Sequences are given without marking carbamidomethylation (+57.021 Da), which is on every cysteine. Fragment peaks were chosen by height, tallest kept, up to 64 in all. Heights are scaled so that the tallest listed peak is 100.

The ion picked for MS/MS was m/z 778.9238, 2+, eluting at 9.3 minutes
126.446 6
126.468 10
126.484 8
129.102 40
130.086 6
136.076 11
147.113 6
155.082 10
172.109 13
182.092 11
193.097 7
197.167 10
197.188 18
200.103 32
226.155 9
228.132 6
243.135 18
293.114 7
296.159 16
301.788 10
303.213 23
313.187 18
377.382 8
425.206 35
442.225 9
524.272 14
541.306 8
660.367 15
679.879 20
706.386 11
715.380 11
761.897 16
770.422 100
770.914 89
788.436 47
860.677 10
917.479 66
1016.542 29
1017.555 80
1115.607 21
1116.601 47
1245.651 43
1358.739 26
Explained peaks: 147.113 is y1, 303.213 is y2, 660.367 is y6, 788.436 is y7, 917.479 is y8, 1016.542 is y9, 1115.607 is y10, 200.103 is b2, 313.187 is b3, 442.225 is b4, 541.306 is b5, 129.102 is y1-H2O, 130.086 is y1-NH3, 706.386 is y13-NH3++, 182.092 is b2-H2O, 296.159 is b3-NH3, 425.206 is b4-NH3, 524.272 is b5-NH3, 172.109 is a2, 770.422 is prec-NH3++, 243.135 is internal-LE
Best match: QALEVVEQGGKDRK
ID confidence: 0.99
Modifications: none | Molecular formula: C65H113N21O23 | Theoretical neutral mass: 1555.8318 Da | Precursor mass error: +0.8 ppm | Explained intensity: 54% | Taxon: Sordaria macrospora | Neutral mass: 1555.833 Da | Stretches of unproven order: Q1-A2, G9-D12

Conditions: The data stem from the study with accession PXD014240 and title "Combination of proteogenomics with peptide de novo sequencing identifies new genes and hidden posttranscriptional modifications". Sample source (organism): Sordaria macrospora. Conditions of this sample: strain: R19027 (wild type); genotype: wild type; genome: PRJNA391581; material: mycelium; time: 7 days; medium: BMM liquid medium; method: trypsin digestion, pH 8. Peptides were generated by digestion with trypsin.